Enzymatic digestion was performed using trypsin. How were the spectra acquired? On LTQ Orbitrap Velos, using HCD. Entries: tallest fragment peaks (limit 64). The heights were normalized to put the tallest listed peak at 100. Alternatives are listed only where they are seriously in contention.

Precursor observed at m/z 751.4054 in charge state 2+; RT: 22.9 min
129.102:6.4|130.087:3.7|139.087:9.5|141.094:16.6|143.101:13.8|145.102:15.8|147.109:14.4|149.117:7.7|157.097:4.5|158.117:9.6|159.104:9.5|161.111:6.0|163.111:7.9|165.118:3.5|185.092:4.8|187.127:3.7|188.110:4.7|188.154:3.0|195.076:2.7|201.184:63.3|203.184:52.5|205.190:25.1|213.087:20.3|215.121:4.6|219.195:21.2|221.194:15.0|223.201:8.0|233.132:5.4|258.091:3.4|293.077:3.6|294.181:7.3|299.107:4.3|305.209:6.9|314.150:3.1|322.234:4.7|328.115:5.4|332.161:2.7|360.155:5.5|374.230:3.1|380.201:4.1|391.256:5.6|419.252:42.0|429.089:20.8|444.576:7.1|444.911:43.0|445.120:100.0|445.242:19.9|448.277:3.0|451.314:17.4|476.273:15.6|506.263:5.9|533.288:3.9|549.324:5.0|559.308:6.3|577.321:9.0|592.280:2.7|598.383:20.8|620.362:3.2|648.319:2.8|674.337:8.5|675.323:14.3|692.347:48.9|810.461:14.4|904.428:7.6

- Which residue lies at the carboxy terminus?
  K (lysine).

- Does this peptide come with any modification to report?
  Yes. Mods: an iTRAQ 8-plex tag on the N-terminus and an iTRAQ 8-plex tag on K8.

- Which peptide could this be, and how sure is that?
  (itraq8)-NGTDPDFK(itraq8)
How sure: very high

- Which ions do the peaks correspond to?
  [(305.21, "tag ion"), (328.12, "internal-DPD"), (360.16, "internal-PDF"), (391.26, "a1"), (419.25, "b1"), (448.28, "a2"), (451.31, "y1"), (476.27, "b2"), (549.32, "a3"), (559.31, "b3-H2O"), (577.32, "b3"), (598.38, "y2"), (674.34, "b4-H2O"), (675.32, "b4-NH3"), (692.35, "b4"), (810.46, "y4"), (904.43, "b6")]

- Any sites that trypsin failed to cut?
  No site was missed.

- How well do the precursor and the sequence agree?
  The theoretical m/z is 751.4090, which gives an error of -4.7 ppm.

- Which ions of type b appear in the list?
  b1, b2, b3, b4 and b6.

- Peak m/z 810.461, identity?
  m/z 810.461 corresponds to y4, i.e. the last 4 residues (PDFK), charge 1+.